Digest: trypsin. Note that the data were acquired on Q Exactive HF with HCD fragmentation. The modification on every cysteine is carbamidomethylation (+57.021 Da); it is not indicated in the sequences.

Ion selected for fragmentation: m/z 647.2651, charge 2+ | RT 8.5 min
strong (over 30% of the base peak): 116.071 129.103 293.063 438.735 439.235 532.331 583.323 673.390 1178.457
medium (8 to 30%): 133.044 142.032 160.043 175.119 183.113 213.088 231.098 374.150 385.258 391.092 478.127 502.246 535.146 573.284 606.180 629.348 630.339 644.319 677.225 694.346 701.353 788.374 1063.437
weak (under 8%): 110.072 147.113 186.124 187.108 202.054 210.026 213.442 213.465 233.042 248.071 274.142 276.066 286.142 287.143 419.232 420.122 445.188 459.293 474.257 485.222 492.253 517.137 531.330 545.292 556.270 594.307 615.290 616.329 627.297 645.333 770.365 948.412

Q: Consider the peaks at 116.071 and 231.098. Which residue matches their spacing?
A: The separation is 115.027, consistent with aspartate (D) at residue mass 115.027.

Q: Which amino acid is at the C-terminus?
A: Residue: proline (P).

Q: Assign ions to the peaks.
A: 116.071 is y1 +P; 231.098 is y2 +D; 502.246 is b4; 573.284 is b5 +A; 644.319 is b6 +A; 701.353 is b7 +G; 788.374 is b8 +S; 948.412 is b9 +C; 1063.437 is b10 +D; 1178.457 is b11 +D; 213.088 is y2-H2O; 485.222 is b4-NH3; 627.297 is b6-NH3; 770.365 is b8-H2O; 545.292 is a5; 616.329 is a6; 374.150 is int(CNV); 391.092 is int(CDD); 420.122 is int(GSCD); 445.188 is int(CNVA); 478.127 is int(SCDD); 133.044 is immonium C(cam)

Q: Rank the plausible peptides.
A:
* KCNVAAGSCDDP, confident, 99%

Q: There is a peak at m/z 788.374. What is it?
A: The ion observed at m/z 788.374 is b8. It represents the first 8 residues (KCNVAAGS), charge 1+.

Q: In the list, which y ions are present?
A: y1 and y2.

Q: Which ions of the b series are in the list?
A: b4, b5, b6, b7, b8, b9, b10 and b11.

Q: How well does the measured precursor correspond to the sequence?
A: The calculated value is m/z 647.2635, and the resulting error is +2.4 ppm.